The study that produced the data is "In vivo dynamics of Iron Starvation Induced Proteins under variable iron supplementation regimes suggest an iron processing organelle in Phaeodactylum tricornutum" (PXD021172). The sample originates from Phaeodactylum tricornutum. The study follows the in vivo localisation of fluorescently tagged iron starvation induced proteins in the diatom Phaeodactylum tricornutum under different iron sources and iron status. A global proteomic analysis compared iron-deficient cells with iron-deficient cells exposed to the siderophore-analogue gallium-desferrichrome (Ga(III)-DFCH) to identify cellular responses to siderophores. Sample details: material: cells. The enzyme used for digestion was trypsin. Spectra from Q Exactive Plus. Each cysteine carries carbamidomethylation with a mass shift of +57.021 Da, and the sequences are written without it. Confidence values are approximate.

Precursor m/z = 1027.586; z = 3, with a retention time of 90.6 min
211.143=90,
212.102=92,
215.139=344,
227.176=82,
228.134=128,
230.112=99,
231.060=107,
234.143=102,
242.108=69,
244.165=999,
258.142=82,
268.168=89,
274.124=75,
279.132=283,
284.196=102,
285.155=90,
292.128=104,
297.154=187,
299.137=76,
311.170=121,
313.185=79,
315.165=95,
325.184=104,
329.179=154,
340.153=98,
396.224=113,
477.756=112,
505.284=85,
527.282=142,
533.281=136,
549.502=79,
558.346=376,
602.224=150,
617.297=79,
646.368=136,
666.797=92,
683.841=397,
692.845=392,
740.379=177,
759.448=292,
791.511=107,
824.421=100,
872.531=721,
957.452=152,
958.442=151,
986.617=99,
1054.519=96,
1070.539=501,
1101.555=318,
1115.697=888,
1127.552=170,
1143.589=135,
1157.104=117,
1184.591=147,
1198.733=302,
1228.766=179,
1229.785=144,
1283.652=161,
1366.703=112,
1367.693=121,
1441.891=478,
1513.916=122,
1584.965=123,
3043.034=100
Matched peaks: y2 +PK = 244.165; y7 = 791.511; y10 +PNI = 1115.697; y10++ = 558.346; y11 +L = 1228.766; y14 +GGV = 1441.891; b2 +N[Deamidated]D = 231.060; b5 +EEL = 602.224; b8 +NKL = 957.452; b9 +L = 1070.539; b10 +G = 1127.552; b11 +G = 1184.591; b12 +V = 1283.652; b13++ +T = 692.845; b13-H2O = 1366.703; b13-NH3 = 1367.693; b13-H2O++ = 683.841; b14-H2O++ = 740.379; internal-LP = 211.143; internal-PN = 212.102; internal-TI = 215.139; internal-LL = 227.176; internal-LN = 228.134; internal-LLG = 284.196; internal-AGGV = 285.155; internal-IAAG = 313.185; internal-GGVT = 315.165; internal-LPN = 325.184; internal-PNIHA = 533.281; internal-PNIHAI = 646.368
Putative peptide: N[Deamidated]DEELNKLLGGVTIAAGGVLPNIHAILLPK
Confidence in the match: probable, 90%
Formula: C139H234N36O42; Calculated monoisotopic mass: 3079.7281 Da; Explained intensity: 58%; Cleavages seen: 13 of 29; Protein's organism: Phaeodactylum tricornutum; Observed mass: 3079.736 Da